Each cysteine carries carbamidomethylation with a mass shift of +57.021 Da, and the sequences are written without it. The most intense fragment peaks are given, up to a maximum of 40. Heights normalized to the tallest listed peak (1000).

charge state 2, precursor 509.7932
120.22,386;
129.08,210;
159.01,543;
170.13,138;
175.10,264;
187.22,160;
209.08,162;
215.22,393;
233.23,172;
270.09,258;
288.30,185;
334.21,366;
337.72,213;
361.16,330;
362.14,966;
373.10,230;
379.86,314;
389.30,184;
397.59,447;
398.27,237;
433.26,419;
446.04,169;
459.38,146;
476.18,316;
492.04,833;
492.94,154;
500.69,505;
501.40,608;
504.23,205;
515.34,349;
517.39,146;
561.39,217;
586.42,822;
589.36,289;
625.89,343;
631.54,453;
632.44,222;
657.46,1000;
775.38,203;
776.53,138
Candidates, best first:
  [-17.0265]-QLHAAGLGLR | almost certain
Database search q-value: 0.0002
Observed mass: 1017.572 Da
Peak labels:
175.10,y1
288.30,y2
334.21,a3
337.72,b7++
362.14,b3
433.26,b4
500.69,precursor-H2O++
504.23,b5
515.34,y5
561.39,b6
586.42,y6
657.46,y7

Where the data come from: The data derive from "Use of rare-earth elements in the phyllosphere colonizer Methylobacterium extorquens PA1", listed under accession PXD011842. Sampled organism(s): Methylorubrum extorquens PA1. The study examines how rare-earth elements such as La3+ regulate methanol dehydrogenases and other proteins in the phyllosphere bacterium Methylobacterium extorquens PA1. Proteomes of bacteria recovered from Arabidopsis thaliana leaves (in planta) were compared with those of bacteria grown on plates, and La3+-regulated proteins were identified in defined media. Recorded for this sample: strain: PA1; material: bacterial cells; setting: in planta (Arabidopsis thaliana phyllosphere). The protein sample was treated with trypsin for digestion. Which instrument and fragmentation? Orbitrap Fusion and HCD. Fragment masses are of low resolution, good to about 0.5 m/z.